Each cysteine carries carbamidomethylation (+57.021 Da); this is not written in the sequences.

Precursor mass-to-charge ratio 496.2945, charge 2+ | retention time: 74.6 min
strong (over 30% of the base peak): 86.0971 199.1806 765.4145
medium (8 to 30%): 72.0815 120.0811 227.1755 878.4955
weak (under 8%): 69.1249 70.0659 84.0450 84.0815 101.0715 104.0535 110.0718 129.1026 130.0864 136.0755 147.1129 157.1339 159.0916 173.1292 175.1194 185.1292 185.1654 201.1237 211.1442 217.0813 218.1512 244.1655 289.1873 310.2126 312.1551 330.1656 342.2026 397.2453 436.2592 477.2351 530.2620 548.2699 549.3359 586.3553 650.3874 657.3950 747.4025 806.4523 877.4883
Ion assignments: 147.1129 = y1; 218.1512 = y2; 289.1873 = y3; 436.2592 = y4; 549.3359 = y5; 650.3874 = y6; 765.4145 = y7; 878.4955 = y8; 227.1755 = b2; 342.2026 = b3; 129.1026 = y1-H2O; 130.0864 = y1-NH3; 201.1237 = y2-NH3; 747.4025 = y7-H2O; 199.1806 = a2; 217.0813 = int(DT); 312.1551 = int(IDT-H2O); 330.1656 = int(IDT); 477.2351 = int(DTIF); 84.0815 = imm. K-NH3; 86.0971 = imm. L/I; 120.0811 = imm. F
Peptide: LIDTIFAAK - toss-up / LLDTIFAAK - toss-up

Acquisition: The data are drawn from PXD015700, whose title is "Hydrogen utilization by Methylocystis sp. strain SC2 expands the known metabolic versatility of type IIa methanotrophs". The biological source of the sample is Methylocystis hydrogenophila. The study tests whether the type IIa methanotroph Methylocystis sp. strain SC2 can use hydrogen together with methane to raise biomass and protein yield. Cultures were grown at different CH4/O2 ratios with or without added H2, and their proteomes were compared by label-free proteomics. The peptides result from digestion with trypsin. Instrument of acquisition: Q Exactive.